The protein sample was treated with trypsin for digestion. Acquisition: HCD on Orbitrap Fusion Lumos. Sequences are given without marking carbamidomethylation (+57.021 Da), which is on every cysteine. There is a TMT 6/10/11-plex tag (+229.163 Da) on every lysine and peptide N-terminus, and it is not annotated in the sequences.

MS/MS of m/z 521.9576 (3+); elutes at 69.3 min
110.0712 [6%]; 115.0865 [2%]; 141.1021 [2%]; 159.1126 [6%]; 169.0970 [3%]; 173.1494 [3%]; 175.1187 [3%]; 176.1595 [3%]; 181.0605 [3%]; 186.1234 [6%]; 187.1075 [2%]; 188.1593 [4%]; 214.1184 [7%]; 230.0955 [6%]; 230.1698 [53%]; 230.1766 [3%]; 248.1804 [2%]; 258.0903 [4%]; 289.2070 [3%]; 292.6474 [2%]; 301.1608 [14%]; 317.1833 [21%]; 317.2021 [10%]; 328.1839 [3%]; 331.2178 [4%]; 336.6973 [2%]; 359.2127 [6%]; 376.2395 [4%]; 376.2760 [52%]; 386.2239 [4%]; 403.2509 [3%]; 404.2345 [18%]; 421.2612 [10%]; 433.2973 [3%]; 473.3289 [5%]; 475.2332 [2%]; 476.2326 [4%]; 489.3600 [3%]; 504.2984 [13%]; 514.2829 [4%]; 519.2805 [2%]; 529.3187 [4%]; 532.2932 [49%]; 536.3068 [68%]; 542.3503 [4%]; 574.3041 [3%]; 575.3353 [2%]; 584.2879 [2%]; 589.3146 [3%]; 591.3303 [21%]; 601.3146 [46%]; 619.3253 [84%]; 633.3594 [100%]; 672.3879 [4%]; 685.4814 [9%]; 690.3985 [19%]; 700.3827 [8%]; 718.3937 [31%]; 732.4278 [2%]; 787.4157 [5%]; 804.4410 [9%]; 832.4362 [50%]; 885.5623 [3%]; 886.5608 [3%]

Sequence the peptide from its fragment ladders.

The 3+ precursor ion, m/z 521.9576, has neutral mass 1562.851 Da.

Starting from water plus a proton (19.018), the y series reads from the C-terminus:
y1 376.2760: +357.2582 = K(+229.16)
y2 536.3068: +160.0308 = C(+57.02)
y3 633.3594: +97.0526 = P
y4 732.4278: +99.0684 = V
Intact peptide (MH+) less the final y ion: 831.43 = an open gap

b ions: N-terminus first, starting mass one proton (1.007):
b1 317.2021: +316.1948 = S with the terminal +229.16
b2 404.2345: +87.0324 = S
b3 532.2932: +128.0587 = Q
b4 619.3253: +87.0321 = S
b5 718.3937: +99.0684 = V
b6 832.4362: +114.0425 = N

The peptide that matches is SSQSVNVPCK, with a calculated mass of 1562.849 Da.

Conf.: 99%
Matched peaks: 633.36 (y3), 619.33 (b4), 536.31 (y2), 230.17 (cleaved tag), 376.28 (y1), 832.44 (b6), 532.29 (b3), 601.31 (b4-H2O), 718.39 (b5), 317.18 (y3^2+), 591.33 (a4), 690.40 (a5), 404.23 (b2), 504.30 (a3), 317.20 (b1), 804.44 (a6), 700.38 (b5-H2O), 214.12 (internal VN), 230.10 (internal PC-CO), 159.11 (internal SV-CO), 186.12 (internal VN-CO), 514.28 (b3-H2O), 258.09 (internal PC), 376.24 (a2), 386.22 (b2-H2O), 169.10 (internal SV-H2O), 289.21 (a1), 187.11 (internal SV), 732.43 (y4), 519.28 (y2-NH3)